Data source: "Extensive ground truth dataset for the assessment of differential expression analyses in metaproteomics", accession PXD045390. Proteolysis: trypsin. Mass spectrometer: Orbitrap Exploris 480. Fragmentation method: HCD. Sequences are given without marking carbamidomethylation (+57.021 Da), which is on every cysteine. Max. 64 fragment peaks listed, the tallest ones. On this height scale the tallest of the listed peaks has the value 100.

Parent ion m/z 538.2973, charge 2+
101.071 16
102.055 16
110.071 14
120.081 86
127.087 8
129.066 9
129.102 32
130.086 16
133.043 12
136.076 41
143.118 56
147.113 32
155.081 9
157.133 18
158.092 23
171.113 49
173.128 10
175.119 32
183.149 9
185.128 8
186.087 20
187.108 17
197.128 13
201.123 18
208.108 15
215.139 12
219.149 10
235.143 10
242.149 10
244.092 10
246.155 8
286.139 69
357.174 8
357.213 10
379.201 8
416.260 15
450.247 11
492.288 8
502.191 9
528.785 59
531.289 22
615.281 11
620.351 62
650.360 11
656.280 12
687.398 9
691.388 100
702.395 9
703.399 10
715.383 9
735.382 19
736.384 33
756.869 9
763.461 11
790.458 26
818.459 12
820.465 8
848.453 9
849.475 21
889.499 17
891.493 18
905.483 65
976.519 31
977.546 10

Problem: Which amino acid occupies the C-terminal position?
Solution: R, that is, arginine.

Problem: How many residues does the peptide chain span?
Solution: Number of residues: 10.

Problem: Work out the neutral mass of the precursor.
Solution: From (m/z − 1.00728) × 2 we get 1074.580 Da.

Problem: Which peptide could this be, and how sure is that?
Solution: VADVAGIQFR [0.99]

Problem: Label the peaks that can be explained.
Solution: 101.071 -> immonium Q | 120.081 -> immonium F | 129.066 -> internal AG | 143.118 -> a(2) | 158.092 -> y(1)-NH3 | 171.113 -> b(2) | 175.119 -> y(1) | 242.149 -> internal IQ | 286.139 -> b(3) | 357.174 -> internal ADVA | 450.247 -> y(3) | 620.351 -> y(5) | 691.388 -> y(6) | 790.458 -> y(7) | 905.483 -> y(8) | 976.519 -> y(9)